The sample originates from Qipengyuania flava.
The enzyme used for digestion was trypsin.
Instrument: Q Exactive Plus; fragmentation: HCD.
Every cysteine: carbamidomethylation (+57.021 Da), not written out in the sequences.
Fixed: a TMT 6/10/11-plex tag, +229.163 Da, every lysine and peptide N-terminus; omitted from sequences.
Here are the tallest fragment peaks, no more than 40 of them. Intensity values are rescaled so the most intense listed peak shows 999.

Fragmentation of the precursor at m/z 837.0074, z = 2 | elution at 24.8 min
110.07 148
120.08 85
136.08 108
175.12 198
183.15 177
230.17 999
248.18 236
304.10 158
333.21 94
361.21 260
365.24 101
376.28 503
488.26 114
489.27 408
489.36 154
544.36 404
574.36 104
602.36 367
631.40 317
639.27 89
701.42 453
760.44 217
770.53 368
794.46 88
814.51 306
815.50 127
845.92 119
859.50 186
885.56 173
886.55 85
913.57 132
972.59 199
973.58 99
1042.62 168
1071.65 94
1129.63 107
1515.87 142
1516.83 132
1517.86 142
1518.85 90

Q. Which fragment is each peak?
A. 376.28 y1, 544.36 y3, 631.40 y4, 760.44 y5, 859.50 y6, 972.59 y7, 1071.65 y8, 361.21 b1, 489.27 b2, 602.36 b3, 701.42 b4, 814.51 b5, 913.57 b6, 1042.62 b7, 333.21 a1, 574.36 a3, 230.17 intact tag

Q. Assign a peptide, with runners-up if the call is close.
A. MQLVIVESPAK - 0.99

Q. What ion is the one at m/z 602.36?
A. You are looking at b3 at m/z 602.36, which corresponds to the first 3 residues (MQL), charge 1+.

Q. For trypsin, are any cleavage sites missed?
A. No site was missed.